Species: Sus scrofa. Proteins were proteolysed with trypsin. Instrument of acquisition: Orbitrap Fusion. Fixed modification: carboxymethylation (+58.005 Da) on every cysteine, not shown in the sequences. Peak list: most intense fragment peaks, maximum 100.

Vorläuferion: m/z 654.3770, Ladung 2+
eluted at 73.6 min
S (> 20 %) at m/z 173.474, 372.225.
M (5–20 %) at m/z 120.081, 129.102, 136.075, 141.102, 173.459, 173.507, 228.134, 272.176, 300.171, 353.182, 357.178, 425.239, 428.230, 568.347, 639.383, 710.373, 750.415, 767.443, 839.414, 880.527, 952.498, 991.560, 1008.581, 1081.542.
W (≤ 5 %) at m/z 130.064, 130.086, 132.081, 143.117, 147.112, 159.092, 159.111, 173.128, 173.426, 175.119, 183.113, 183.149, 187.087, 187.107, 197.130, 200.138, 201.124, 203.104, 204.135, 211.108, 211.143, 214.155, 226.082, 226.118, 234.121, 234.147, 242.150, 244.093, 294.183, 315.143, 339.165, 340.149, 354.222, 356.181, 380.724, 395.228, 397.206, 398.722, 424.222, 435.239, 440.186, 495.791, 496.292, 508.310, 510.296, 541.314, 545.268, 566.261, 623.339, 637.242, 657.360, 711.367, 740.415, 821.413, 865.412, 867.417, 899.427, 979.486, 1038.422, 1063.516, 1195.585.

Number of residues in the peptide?
It has 12 residues.

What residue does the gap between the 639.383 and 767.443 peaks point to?
Measured gap 128.060 versus residue mass 128.059: a match to glutamine (Q).

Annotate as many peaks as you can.
y4 372.225, y6 568.347, y9 880.527, b3 428.230, y7 639.383, b2 300.171, y10 1008.581, a2 272.176, y8-NH3 750.415, y1-H2O 129.102, y10-NH3 991.560, y8 767.443, y1-NH3 130.086, y1 147.112, y2 204.135, int. PVP 294.183, b6 740.415, int. PAG 226.118, Imm-W 159.092, b4 541.314, y2-NH3 187.107

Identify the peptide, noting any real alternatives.
1) LWQLQAPVPAGK, 0.99

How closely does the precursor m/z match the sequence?
The m/z calculates to 654.3772, so the error is -0.2 ppm.

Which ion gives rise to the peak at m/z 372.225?
m/z 372.225 corresponds to y4, i.e. the last 4 residues (PAGK), charge 1+.

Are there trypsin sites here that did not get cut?
Zero.